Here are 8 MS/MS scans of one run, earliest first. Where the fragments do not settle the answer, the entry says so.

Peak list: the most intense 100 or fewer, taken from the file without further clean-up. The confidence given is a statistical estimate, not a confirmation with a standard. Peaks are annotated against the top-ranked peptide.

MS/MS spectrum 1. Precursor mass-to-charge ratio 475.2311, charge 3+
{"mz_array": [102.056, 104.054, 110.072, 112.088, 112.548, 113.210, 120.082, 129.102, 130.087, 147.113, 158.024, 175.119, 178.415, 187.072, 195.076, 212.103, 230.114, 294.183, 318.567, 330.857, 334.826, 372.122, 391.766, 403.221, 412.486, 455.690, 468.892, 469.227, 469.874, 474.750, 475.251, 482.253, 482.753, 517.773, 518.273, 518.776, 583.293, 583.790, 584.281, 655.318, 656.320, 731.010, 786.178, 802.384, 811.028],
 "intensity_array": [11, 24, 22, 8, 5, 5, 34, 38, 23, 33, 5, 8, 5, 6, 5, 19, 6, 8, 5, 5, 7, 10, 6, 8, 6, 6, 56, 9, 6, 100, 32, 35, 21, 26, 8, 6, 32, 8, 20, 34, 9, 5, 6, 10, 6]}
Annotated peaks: none
Leading candidate: unknown

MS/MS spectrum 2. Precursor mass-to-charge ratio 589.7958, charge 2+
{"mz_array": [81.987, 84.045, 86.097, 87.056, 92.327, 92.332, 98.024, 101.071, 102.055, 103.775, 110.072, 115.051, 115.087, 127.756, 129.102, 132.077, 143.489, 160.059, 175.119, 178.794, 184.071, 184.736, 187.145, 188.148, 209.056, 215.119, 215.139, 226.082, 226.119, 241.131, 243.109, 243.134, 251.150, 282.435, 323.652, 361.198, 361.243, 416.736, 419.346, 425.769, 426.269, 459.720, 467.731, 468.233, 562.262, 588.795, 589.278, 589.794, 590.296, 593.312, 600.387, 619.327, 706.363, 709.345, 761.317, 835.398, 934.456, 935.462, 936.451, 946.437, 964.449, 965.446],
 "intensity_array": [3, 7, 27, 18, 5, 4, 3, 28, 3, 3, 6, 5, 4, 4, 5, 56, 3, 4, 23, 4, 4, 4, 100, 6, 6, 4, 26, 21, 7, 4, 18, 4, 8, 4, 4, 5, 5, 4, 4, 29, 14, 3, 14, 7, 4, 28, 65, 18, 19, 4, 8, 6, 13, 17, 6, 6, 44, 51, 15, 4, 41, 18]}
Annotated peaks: 361.243 is y3 +TLK, 619.327 is y5 +EE, 706.363 is y6 +S, 835.398 is y7 +E, 964.449 is y8 +E, 215.139 is b2 +TI, 129.102 is y1-H2O, 946.437 is y8-H2O, 187.145 is a2, 589.794 is precursor(2+), 84.045 is immonium E-H2O, 86.097 is immonium L/I, 102.055 is immonium E, 188.148 is a2 M+1, 590.296 is precursor(2+) M+1, 965.446 is y8 M+1
Leading candidate: TIEESEETLK
Estimated probability: 0.90
Runners-up: none found
Precursor error: +4.8 ppm | Matched intensity: 34% | From protein: Structural maintenance of chromosomes protein 2 (Smc2, Q8CG48) | Location: 751-760

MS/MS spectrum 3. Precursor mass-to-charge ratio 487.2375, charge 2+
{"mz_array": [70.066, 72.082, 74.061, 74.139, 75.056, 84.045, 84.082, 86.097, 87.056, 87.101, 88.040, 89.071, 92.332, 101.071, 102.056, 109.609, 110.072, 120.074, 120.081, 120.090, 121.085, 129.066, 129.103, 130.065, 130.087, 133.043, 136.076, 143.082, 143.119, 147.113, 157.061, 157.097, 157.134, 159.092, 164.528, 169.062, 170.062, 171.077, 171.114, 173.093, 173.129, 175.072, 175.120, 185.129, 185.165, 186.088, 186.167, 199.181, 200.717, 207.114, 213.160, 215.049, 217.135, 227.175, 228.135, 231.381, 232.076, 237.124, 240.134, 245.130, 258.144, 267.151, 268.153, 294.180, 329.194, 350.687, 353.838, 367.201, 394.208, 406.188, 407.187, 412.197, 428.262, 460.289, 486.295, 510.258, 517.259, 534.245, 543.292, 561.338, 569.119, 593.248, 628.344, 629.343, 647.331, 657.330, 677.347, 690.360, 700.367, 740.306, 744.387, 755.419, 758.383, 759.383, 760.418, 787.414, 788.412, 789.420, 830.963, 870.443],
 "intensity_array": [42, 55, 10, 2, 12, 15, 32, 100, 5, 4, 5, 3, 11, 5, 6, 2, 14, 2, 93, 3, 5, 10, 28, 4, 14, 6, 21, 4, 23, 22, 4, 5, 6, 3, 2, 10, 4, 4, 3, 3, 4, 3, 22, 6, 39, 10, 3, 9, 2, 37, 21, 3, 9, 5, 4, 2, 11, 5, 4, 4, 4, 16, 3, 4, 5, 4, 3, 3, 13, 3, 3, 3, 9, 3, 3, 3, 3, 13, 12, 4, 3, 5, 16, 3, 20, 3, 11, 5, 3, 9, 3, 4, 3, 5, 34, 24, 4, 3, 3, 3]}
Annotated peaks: 147.113 is y1 +K, 294.180 is y2 +F, 510.258 is y4 +DT, 657.330 is y5 +F, 758.383 is y6 +T, 129.103 is y1-H2O, 130.087 is y1-NH3, 87.056 is a1, 74.061 is immonium T, 84.082 is immonium K-NH3, 88.040 is immonium D, 120.081 is immonium F, 121.085 is immonium F M+1
Leading candidate: NTTFDTFK
Estimated probability: 0.65
Runners-up: none found

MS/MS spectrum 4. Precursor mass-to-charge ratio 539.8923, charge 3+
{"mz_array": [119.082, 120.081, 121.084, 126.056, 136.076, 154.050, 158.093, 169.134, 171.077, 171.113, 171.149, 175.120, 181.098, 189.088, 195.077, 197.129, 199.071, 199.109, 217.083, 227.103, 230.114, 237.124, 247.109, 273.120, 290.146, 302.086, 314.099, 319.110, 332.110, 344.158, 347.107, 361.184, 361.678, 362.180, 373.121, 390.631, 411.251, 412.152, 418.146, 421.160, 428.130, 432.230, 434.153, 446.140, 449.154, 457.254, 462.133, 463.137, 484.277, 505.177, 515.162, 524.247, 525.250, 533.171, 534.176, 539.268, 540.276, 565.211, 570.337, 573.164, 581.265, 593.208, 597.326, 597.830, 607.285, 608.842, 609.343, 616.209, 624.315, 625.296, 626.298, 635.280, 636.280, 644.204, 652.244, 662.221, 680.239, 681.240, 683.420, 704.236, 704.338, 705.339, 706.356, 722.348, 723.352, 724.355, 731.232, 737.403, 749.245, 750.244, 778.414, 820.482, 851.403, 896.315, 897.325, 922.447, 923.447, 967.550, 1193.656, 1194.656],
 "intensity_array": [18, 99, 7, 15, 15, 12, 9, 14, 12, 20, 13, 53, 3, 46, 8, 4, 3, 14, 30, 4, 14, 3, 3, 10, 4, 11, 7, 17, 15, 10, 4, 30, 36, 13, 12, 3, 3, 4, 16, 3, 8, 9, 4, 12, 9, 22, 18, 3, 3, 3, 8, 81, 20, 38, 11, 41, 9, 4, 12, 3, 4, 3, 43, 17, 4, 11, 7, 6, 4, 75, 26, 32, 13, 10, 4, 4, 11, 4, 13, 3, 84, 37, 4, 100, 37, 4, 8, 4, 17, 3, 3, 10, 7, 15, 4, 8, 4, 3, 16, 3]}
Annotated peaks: none
Leading candidate: none found

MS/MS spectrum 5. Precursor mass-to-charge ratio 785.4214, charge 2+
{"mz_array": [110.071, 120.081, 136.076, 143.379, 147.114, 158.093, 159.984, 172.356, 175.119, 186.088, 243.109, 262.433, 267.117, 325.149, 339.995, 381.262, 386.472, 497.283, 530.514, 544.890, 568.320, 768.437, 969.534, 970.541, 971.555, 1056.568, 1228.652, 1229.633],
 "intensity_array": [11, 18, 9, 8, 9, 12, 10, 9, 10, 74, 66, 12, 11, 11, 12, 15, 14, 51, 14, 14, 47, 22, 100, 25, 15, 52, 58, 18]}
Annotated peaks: none
Leading candidate: not identified

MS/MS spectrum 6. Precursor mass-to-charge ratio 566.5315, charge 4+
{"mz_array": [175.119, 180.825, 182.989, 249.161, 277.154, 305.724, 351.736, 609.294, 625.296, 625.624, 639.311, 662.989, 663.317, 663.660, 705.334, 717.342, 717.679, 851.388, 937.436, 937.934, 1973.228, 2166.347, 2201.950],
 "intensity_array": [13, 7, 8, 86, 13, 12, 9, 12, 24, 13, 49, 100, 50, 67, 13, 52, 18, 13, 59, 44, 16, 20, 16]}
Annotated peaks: none
Leading candidate: not identified

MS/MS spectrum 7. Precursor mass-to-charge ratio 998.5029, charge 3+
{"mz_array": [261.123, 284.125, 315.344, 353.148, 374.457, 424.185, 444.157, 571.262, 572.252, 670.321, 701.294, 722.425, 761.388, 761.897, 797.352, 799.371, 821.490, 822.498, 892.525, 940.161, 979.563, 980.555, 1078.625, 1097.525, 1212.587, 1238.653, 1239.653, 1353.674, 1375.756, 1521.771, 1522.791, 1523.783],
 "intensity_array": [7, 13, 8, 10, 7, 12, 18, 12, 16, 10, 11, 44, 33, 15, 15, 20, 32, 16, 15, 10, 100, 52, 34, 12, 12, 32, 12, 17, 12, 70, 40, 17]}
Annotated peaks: none
Leading candidate: unknown

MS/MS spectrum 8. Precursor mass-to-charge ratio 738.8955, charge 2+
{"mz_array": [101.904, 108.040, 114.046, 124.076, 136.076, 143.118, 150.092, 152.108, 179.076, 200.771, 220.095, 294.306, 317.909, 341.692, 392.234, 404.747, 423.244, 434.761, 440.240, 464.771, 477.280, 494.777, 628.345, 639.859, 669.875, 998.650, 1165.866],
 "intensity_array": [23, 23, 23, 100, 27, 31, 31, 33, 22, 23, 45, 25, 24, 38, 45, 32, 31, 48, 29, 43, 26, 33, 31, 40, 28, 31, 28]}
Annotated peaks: 440.240 is y4
Leading candidate: LWLSDHTLAGAHR
Estimated probability: 0.60
Runners-up: none found

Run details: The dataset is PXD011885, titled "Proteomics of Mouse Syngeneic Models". The sample originates from Mus musculus. Conditions of this sample: strain: A20; tumor type: B cell lymphoma; extract: membrane-enriched fraction. The digest was prepared with trypsin. Fragmentation: HCD; instrument: Q Exactive.